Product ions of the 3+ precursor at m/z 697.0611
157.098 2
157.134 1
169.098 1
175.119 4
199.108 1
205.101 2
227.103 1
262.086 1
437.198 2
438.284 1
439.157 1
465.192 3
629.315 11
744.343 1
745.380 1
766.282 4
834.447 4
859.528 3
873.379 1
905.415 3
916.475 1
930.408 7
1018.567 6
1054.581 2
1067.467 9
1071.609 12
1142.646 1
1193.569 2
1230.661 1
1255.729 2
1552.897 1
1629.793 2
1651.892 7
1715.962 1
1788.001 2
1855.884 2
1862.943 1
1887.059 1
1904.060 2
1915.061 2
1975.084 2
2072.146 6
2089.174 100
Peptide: PALRPAPRPDALPLSYAQR
Chance of being right: 99%
Lower-ranked matches: none
Formula: C94H153N29O25 | Mass error: +1.1 ppm | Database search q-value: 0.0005 | Protein match: Tyrocidine synthase 3 (tycC3, A0ABY3YY77) | Protein's organism: Streptomyces rimosus | Order taken from the database: P1-A2, L3-R4, P5-R8, P9-D10, P13-S15, A17-Q18
Peak identities: 2089.17 [parent], 1071.61 [b10], 1651.89 [y15], 1018.57 [y9], 834.45 [y7], 175.12 [y1], 859.53 [b8], 1915.06 [b18], 1054.58 [b10-NH3], 1904.06 [y17-NH3], 1255.73 [b12], 1975.08 [y18-NH3], 1887.06 [a18], 1715.96 [b16], 1552.90 [b15], 169.10 [b2], 1230.66 [y11], 438.28 [b4], 1142.65 [b11]

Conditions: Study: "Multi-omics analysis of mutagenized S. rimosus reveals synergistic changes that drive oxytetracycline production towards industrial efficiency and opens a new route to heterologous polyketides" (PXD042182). The sample was obtained from Streptomyces rimosus subsp. rimosus. Sample details: material: cells. Digest: trypsin. Spectrometer: Q Exactive HF. Where isotope peaks gave a fragment's charge, it was converted to its singly charged m/z.